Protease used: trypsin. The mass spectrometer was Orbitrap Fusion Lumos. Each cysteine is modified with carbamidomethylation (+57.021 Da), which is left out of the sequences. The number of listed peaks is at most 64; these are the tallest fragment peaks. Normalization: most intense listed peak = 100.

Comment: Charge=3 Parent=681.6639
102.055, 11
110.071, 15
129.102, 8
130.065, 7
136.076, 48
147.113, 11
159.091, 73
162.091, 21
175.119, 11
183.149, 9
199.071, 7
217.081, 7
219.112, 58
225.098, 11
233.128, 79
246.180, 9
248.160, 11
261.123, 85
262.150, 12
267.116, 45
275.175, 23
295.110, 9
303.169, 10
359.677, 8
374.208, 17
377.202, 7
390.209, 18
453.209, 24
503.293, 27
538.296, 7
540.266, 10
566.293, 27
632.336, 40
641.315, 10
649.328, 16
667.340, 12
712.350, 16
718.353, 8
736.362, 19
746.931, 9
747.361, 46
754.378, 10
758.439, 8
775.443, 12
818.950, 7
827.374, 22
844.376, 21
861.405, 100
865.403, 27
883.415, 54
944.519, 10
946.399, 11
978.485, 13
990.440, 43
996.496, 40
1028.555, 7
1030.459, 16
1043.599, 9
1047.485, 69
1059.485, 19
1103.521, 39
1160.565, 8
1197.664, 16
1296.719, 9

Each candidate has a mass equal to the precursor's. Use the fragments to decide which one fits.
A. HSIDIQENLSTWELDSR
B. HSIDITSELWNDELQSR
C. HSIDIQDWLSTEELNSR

The answer is B.

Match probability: 0.99
Assignments: [(175.119, "y1"), (262.150, "y2"), (390.209, "y3"), (503.293, "y4"), (632.336, "y5"), (747.361, "y6"), (861.405, "y7"), (1047.485, "y8"), (1160.565, "y9"), (225.098, "b2"), (453.209, "b4"), (566.293, "b5"), (667.340, "b6"), (754.378, "b7"), (883.415, "b8"), (996.496, "b9"), (844.376, "y7-NH3"), (1030.459, "y8-NH3"), (649.328, "b6-H2O"), (736.362, "b7-H2O"), (865.403, "b8-H2O"), (978.485, "b9-H2O"), (538.296, "a5"), (199.071, "int(SE-H2O)"), (217.081, "int(SE)"), (102.055, "imm(E)"), (110.071, "imm(H)"), (159.091, "imm(W)")]